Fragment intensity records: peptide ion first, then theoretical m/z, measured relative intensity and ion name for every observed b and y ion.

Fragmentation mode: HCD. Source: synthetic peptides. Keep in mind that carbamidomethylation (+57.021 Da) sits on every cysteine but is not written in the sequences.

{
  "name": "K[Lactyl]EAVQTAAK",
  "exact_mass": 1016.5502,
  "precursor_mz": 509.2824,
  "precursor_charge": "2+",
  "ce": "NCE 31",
  "mzs": [147.113,218.150,289.187,314.669,330.166,365.193,390.235,400.711,401.203,409.224,500.271,518.293,617.362,628.330,688.399,729.378,800.415,817.441,871.452],
  "intensities": [293,226,123,8,483,18,169,12,371,41,222,184,256,10,1000,225,68,555,7],
  "label": ["y1","y2","y3","b5(2+)","b2","b6(2+)","y4","b7(2+)","b3","y8(2+)","b4","y5","y6","b5","y7","b6","b7","y8","b8"]
}

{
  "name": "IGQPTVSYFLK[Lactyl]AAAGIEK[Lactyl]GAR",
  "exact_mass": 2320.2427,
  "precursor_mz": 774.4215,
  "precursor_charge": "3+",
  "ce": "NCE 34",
  "mzs": [171.113,175.119,246.156,299.171,303.178,503.294,596.340,632.336,683.372,745.420,802.442,846.436,873.479,944.516,993.504,1015.553,1106.588,1215.669,1328.753],
  "intensities": [91,241,73,208,160,246,165,296,48,200,1000,65,599,625,62,675,146,116,42],
  "label": ["b2","y1","y2","b3","y3","y4","b6","y5","b7","y6","y7","b8","y8","y9","b9","y10","b10","y11","y12"]
}

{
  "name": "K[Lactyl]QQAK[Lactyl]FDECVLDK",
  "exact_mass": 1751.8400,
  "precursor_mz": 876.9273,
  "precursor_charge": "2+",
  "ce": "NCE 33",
  "mzs": [147.113,262.140,329.182,375.224,457.241,474.292,528.278,728.394,875.462,990.489,1119.532],
  "intensities": [235,399,1000,355,495,154,252,108,56,42,32],
  "label": ["y1","y2","b2","y3","b3","y4","b4","b5","b6","b7","b8"]
}

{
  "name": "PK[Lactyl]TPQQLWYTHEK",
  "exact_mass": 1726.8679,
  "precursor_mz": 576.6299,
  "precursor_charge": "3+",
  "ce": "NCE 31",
  "mzs": [147.113,207.111,248.642,276.155,298.176,312.671,339.166,376.701,399.224,413.214,432.206,433.243,488.748,514.262,624.335,665.333,677.325,715.857,752.394,791.388,815.915,863.405,865.478,976.489,1051.557,1104.547,1232.606],
  "intensities": [130,14,135,115,261,469,62,275,698,368,232,96,33,429,511,98,661,2,420,12,9,1000,137,277,6,79,3],
  "label": ["y1","y3(2+)","b4(2+)","y2","b2","b5(2+)","y5(2+)","b6(2+)","b3","y3","y6(2+)","b7(2+)","y7(2+)","y4","b5","y10(2+)","y5","y11(2+)","b6","b12(2+)","y12(2+)","y6","b7","y7","b8","y8","y9"]
}